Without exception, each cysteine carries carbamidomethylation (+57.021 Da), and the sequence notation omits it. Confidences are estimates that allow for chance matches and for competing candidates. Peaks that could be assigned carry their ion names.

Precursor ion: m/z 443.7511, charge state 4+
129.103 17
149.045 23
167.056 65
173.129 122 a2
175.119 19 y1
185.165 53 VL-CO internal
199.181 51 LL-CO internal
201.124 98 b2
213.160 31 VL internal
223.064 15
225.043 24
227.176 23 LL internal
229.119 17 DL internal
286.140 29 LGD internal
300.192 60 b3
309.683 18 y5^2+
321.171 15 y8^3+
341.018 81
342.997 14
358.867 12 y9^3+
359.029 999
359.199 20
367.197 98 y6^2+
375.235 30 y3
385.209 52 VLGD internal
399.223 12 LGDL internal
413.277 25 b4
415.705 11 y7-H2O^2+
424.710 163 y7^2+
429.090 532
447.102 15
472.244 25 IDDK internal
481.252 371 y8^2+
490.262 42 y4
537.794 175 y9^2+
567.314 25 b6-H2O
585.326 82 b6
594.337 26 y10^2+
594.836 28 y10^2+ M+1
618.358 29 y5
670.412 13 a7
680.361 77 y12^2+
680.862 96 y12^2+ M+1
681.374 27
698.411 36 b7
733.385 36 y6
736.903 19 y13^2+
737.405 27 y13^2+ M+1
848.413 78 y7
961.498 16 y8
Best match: TVVLGDLLIDDKDTVR, almost certain
Modified residues: none
Calculated mass: 1770.9727 Da
Explained intensity: 54%
Bond coverage: 12 of 15
Stretches of unproven order: T1-V2, G5-D6, T14-V15

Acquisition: Organism: Homo sapiens. Proteolysis was carried out with trypsin. For these spectra the fragmentation method was HCD.